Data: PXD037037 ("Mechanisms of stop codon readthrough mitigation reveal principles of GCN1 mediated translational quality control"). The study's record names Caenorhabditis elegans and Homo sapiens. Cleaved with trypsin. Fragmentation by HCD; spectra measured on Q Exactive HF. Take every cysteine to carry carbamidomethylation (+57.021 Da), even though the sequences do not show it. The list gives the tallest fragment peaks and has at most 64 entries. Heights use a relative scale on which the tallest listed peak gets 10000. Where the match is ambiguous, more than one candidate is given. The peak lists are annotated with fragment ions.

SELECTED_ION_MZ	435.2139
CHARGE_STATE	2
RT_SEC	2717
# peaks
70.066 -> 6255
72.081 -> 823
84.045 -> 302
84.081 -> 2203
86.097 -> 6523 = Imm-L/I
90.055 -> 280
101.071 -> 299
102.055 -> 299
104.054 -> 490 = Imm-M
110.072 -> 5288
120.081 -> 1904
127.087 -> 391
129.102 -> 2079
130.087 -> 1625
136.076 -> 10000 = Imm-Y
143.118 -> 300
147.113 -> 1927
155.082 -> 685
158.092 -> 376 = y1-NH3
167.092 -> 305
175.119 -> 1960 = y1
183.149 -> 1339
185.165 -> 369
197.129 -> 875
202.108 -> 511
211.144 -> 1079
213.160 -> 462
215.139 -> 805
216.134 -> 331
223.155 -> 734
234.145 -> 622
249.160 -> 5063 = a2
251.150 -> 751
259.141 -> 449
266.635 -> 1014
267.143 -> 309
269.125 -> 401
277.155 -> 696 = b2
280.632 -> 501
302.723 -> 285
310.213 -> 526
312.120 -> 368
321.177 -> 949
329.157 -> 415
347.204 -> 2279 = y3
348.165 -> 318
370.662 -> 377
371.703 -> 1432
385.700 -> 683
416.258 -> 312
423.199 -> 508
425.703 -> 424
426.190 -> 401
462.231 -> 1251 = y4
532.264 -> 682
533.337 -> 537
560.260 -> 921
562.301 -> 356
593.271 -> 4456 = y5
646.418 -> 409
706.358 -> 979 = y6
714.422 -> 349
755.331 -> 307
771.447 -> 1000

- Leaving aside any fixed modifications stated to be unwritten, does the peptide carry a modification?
  None to report.

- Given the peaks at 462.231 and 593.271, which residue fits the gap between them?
  The observed gap, 131.040, agrees with the residue mass of methionine (M), 131.040.

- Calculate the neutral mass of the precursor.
  868.413 Da [(m/z − 1.00728) × 2].

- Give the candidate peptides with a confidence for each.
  {"YLMDATR": "95%"}
Apparently also in the isolation window: HLDGHPLVLSSK (3+), giving y1 147.113, y2 234.145, b2 251.150, y3 321.177, b4 423.199, b5 560.260, y6 646.418